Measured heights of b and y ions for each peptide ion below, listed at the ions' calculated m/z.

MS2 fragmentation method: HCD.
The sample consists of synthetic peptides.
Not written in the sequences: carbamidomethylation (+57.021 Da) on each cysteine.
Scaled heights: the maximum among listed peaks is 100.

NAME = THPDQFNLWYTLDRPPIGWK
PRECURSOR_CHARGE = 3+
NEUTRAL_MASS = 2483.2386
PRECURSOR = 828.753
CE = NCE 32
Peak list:
[147.113,6] [y1]
[239.114,100] [b2]
[333.192,3] [y2]
[390.214,7] [y3]
[427.256,5] [y7^2+]
[451.194,2] [b4]
[579.252,2] [b5]
[591.835,2] [y10^2+]
[673.367,4] [y11^2+]
[697.403,11] [y6]
[726.321,1] [b6]
[766.406,4] [y12^2+]
[840.363,6] [b7]
[853.504,13] [y7]
[879.970,2] [y14^2+]
[953.448,12] [b8]
[968.531,9] [y8]
[1017.533,6] [y16^2+]
[1075.047,2] [y17^2+]
[1081.615,9] [y9]
[1123.573,43] [y18^2+]
[1139.527,3] [b9]
[1182.663,20] [y10]
[1345.726,19] [y11]
[1531.806,8] [y12]
[1644.890,2] [y13]

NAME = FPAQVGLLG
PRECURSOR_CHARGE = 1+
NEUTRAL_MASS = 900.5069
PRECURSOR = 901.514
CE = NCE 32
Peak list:
[189.123,5] [y2]
[245.128,29] [b2]
[316.166,27] [b3]
[444.224,100] [b4]
[458.297,3] [y5]
[543.293,48] [b5]
[586.356,5] [y6]
[600.314,32] [b6]
[713.398,45] [b7]
[754.446,8] [y8]
[826.482,22] [b8]

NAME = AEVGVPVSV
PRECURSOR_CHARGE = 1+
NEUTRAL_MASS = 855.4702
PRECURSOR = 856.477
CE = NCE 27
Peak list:
[201.087,2] [b2]
[205.118,3] [y2]
[300.155,3] [b3]
[357.177,18] [b4]
[401.239,100] [y4]
[456.245,16] [b5]
[500.308,2] [y5]
[553.298,4] [b6]
[557.329,1] [y6]
[652.366,5] [b7]
[656.398,2] [y7]
[739.398,3] [b8]

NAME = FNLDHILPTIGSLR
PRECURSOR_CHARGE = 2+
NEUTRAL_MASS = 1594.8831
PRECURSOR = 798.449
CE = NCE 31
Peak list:
[175.119,9] [y1]
[262.119,20] [b2]
[375.203,3] [b3]
[432.257,7] [y4]
[490.230,8] [b4]
[545.341,2] [y5]
[553.838,24] [y10^2+]
[611.351,8] [y11^2+]
[627.289,36] [b5]
[646.388,3] [y6]
[667.893,7] [y12^2+]
[724.915,9] [y13^2+]
[740.373,42] [b6]
[743.441,100] [y7]
[853.457,27] [b7]
[856.525,87] [y8]
[969.609,44] [y9]
[1051.557,2] [b9]
[1106.668,15] [y10]
[1164.641,2] [b10]
[1221.695,11] [y11]
[1334.779,3] [y12]

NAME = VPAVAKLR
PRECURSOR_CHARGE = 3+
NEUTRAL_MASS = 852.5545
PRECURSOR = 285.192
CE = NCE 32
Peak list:
[175.119,74] [y1]
[268.166,16] [b3]
[288.203,32] [y2]
[293.705,7] [y5^2+]
[329.224,5] [y6^2+]
[416.298,29] [y3]
[487.335,100] [y4]
[586.404,77] [y5]
[657.441,99] [y6]

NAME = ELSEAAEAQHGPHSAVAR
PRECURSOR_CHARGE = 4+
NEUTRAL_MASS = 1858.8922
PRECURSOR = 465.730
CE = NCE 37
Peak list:
[175.119,37] [y1]
[243.134,8] [b2]
[246.156,7] [y2]
[345.224,12] [y3]
[369.206,10] [y7^2+]
[377.532,5] [y11^3+]
[397.717,16] [y8^2+]
[416.262,15] [y4]
[444.225,15] [y13^3+]
[466.246,100] [y9^2+]
[467.904,6] [y14^3+]
[503.294,42] [y5]
[565.794,28] [y11^2+]
[630.316,24] [y12^2+]
[640.353,11] [y6]
[665.834,16] [y13^2+]
[701.353,16] [y14^2+]
[737.405,45] [y7]
[794.427,74] [y8]
[931.486,23] [y9]

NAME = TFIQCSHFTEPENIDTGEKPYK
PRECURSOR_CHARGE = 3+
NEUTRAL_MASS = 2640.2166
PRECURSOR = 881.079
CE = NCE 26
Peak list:
[147.113,7] [y1]
[249.123,97] [b2]
[310.176,4] [y2]
[362.207,18] [b3]
[407.229,39] [y3]
[411.721,13] [y7^2+]
[469.235,9] [y8^2+]
[490.266,7] [b4]
[511.232,2] [b8^2+]
[525.777,8] [y9^2+]
[535.324,17] [y4]
[561.755,5] [b9^2+]
[582.798,20] [y10^2+]
[626.277,15] [b10^2+]
[647.320,2] [y11^2+]
[650.297,6] [b5]
[664.366,3] [y5]
[674.803,7] [b11^2+]
[695.846,100] [y12^2+]
[721.388,19] [y6]
[739.324,9] [b12^2+]
[760.367,4] [y13^2+]
[796.346,20] [b13^2+]
[810.891,4] [y14^2+]
[822.436,40] [y7]
[852.888,20] [b14^2+]
[874.388,10] [b7]
[884.425,5] [y15^2+]
[937.463,86] [y8]
[952.955,9] [y16^2+]
[996.471,13] [y17^2+]
[1021.456,10] [b8]
[1050.547,19] [y9]
[1053.957,3] [b18^2+]
[1076.486,28] [y18^2+]
[1122.504,14] [b9]
[1140.516,35] [y19^2+]
[1164.589,23] [y10]
[1197.057,48] [y20^2+]
[1248.063,3] [b21^2+]
[1251.546,73] [b10]
[1270.592,2] [y21^2+]
[1293.632,6] [y11]
[1390.685,23] [y12]
[1477.642,10] [b12]
[1519.728,3] [y13]
[1591.685,7] [b13]
[1704.769,3] [b14]

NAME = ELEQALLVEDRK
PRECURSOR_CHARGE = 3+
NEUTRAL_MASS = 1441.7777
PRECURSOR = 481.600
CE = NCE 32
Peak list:
[147.113,2] [y1]
[152.111,5] [y2^2+]
[243.134,8] [b2]
[274.145,3] [y4^2+]
[303.214,21] [y2]
[323.680,17] [y5^2+]
[380.222,29] [y6^2+]
[418.241,22] [y3]
[436.764,16] [y7^2+]
[472.282,32] [y8^2+]
[536.311,13] [y9^2+]
[547.283,74] [y4]
[571.272,6] [b5]
[600.833,19] [y10^2+]
[646.352,100] [y5]
[657.375,2] [y11^2+]
[684.356,3] [b6]
[759.436,69] [y6]
[872.520,21] [y7]
[943.557,16] [y8]

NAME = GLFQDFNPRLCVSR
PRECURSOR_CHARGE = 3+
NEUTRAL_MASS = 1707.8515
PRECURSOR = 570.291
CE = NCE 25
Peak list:
[171.113,13] [b2]
[318.181,6] [b3]
[444.248,15] [y7^2+]
[501.269,9] [y8^2+]
[561.267,1] [b5]
[574.803,32] [y9^2+]
[632.317,95] [y10^2+]
[696.346,100] [y11^2+]
[769.880,100] [y12^2+]

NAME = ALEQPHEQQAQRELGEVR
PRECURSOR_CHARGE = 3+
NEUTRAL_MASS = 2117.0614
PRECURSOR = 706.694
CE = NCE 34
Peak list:
[175.119,14] [y1]
[185.128,27] [b2]
[274.187,30] [y2]
[314.171,8] [b3]
[442.230,2] [b4]
[460.251,3] [y4]
[529.291,2] [y9^2+]
[573.336,4] [y5]
[593.320,3] [y10^2+]
[657.350,13] [y11^2+]
[676.341,1] [b6]
[721.871,20] [y12^2+]
[773.374,2] [b13^2+]
[790.400,20] [y13^2+]
[829.916,3] [b14^2+]
[838.927,100] [y14^2+]
[902.956,9] [y15^2+]
[922.948,2] [b16^2+]
[967.477,16] [y16^2+]